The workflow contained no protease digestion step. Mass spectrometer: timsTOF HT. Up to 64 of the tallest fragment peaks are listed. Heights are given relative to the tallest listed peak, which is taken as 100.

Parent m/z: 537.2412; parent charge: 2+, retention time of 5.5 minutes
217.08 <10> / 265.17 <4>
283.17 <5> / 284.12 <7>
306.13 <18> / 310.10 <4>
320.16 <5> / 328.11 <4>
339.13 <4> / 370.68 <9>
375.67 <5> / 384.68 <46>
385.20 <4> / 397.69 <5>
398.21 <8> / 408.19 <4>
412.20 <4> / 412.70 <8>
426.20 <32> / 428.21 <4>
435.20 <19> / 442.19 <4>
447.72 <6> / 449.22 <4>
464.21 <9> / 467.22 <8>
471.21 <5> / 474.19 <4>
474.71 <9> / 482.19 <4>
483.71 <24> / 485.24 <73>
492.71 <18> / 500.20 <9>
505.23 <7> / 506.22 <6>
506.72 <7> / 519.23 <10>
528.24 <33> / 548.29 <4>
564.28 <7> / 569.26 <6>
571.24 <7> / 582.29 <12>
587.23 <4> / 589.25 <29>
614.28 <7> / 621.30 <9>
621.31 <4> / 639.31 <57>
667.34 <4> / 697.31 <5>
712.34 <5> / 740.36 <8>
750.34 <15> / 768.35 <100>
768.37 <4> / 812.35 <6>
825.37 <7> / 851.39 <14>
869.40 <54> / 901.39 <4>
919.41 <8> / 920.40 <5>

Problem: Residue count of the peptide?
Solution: 11 residues in total.

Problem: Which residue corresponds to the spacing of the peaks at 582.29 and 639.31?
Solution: A difference of 57.02 is observed; it matches glycine (G), residue mass 57.02.

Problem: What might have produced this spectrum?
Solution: GPKDSPGETDA
Certainty: 99%

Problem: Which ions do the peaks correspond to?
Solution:
m/z 217.08: internal TD
m/z 265.17: b3-H2O
m/z 283.17: b3
m/z 306.13: y3
m/z 320.16: b7(2+)
m/z 375.67: b8-H2O(2+)
m/z 384.68: b8(2+)
m/z 398.21: b4
m/z 426.20: b9-H2O(2+)
m/z 428.21: internal PKDS
m/z 435.20: b9(2+)
m/z 467.22: b5-H2O
m/z 474.19: y5-H2O
m/z 483.71: b10-H2O(2+)
m/z 485.24: b5
m/z 492.71: b10(2+)
m/z 500.20: internal PGETD
m/z 528.24: precursor-H2O(2+)
m/z 564.28: b6-H2O
m/z 571.24: y6-H2O
m/z 582.29: b6
m/z 589.25: y6
m/z 621.30: b7-H2O
m/z 639.31: b7
m/z 740.36: a8
m/z 750.34: b8-H2O
m/z 768.35: b8
m/z 851.39: b9-H2O
m/z 869.40: b9
m/z 901.39: y9-H2O
m/z 919.41: y9

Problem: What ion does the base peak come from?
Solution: The peak at m/z 768.35 is b8: the first 8 residues (GPKDSPGE), charge 1+.

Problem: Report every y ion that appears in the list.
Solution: y3, y6 and y9.

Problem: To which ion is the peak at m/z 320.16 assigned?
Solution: That peak, m/z 320.16, is b7(2+): the first 7 residues (GPKDSPG), charge 2+.

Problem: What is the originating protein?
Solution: Glutaminase kidney isoform, mitochondrial (Gls, D3Z7P3), residues 109 to 119.